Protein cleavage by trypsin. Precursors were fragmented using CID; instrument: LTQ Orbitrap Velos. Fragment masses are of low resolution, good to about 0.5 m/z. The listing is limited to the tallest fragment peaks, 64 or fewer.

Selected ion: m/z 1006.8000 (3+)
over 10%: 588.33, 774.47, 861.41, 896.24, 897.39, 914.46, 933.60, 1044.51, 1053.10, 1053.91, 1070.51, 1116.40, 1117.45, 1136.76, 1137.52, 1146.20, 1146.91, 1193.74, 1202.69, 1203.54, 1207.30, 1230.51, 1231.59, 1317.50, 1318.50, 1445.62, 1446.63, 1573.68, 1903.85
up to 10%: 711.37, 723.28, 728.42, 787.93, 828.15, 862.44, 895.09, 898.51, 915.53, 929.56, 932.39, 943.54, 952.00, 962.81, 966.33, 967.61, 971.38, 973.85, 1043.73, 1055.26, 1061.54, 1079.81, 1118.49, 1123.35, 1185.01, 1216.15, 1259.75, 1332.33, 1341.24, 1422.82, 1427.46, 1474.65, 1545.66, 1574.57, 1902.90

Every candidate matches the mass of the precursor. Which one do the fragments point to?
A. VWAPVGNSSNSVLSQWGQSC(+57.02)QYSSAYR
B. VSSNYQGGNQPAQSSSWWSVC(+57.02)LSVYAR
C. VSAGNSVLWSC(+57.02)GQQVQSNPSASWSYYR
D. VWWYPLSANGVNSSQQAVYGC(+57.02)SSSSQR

Option C: VSAGNSVLWSC(+57.02)GQQVQSNPSASWSYYR.

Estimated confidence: 99%
Annotated peaks:
| m/z | ion |
|---|---|
| 588.33 | y4 |
| 711.37 | b8-NH3 |
| 723.28 | y12++ |
| 728.42 | b8 |
| 774.47 | y5 |
| 861.41 | y6 |
| 862.44 | y6 isotope |
| 895.09 | b17++ |
| 897.39 | b9-NH3 |
| 898.51 | b9-NH3 isotope |
| 914.46 | b9 |
| 915.53 | b9 isotope |
| 929.56 | y16++ |
| 932.39 | y7 |
| 952.00 | b18++ |
| 1053.10 | y18++ |
| 1070.51 | b21-H2O++ |
| 1079.81 | b21++ |
| 1116.40 | y9 |
| 1117.45 | y9 isotope |
| 1123.35 | b22++ |
| 1146.20 | y19++ |
| 1193.74 | y20-H2O++ |
| 1202.69 | y20++ |
| 1207.30 | b23-H2O++ |
| 1216.15 | b23++ |
| 1230.51 | y10 |
| 1231.59 | y10 isotope |
| 1259.75 | b24++ |
| 1317.50 | y11 |
| 1318.50 | y11 isotope |
| 1332.33 | b25-H2O++ |
| 1341.24 | b25++ |
| 1422.82 | b26++ |
| 1445.62 | y12 |
| 1446.63 | y12 isotope |
| 1474.65 | b14 |
| 1573.68 | b15 |
| 1574.57 | b15 isotope |
| 1902.90 | b18 |
| 1903.85 | b18 isotope |